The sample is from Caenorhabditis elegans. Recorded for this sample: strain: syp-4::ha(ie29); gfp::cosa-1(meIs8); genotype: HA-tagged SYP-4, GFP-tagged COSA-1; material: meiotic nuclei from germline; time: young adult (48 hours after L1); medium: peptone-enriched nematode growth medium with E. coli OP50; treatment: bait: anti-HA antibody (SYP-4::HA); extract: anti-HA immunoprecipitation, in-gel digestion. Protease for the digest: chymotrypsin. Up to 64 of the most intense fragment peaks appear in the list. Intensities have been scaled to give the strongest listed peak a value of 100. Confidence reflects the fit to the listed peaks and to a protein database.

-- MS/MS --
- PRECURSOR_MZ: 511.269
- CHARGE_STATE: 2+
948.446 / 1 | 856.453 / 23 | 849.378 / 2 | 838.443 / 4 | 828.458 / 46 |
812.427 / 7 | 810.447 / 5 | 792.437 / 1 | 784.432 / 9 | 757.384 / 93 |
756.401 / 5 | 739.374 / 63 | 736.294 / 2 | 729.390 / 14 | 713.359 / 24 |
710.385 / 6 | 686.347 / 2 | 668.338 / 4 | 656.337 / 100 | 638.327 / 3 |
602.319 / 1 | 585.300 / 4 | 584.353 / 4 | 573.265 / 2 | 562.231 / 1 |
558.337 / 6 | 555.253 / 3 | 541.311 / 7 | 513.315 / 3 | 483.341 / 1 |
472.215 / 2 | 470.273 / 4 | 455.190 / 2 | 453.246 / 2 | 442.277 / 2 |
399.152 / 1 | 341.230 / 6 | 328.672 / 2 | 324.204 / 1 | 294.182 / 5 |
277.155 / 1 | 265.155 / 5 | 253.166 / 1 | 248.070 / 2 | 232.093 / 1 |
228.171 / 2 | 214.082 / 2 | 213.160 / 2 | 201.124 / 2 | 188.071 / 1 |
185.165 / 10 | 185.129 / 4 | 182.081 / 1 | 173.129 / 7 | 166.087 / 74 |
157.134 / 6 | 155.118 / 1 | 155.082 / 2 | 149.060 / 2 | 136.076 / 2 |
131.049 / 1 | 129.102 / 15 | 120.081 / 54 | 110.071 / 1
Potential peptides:
1. ALREADTVF (confidence 99%)
Molecular formula: C45H72N12O15
Calculated mass: 1020.5240 Da
Bonds covered: 7 of 8
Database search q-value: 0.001
Protein: 2-hydroxyacyl-CoA lyase (hacl-1, Q17474)
Location: 328-336
Observed mass: 1020.523 Da
Order taken from the database: A1-L2
Fragment ions:
m/z 166.087: y1
m/z 265.155: y2
m/z 185.129: b2
m/z 341.230: b3
m/z 470.273: b4
m/z 541.311: b5
m/z 656.337: b6
m/z 328.672: b6²⁺
m/z 757.384: b7
m/z 856.453: b8
m/z 324.204: b3-NH3
m/z 453.246: b4-NH3
m/z 638.327: b6-H2O
m/z 739.374: b7-H2O
m/z 838.443: b8-H2O
m/z 157.134: a2
m/z 442.277: a4
m/z 513.315: a5
m/z 729.390: a7
m/z 828.458: a8
m/z 173.129: int. TV-CO
m/z 201.124: int. TV
m/z 472.215: int. READ
m/z 120.081: immonium F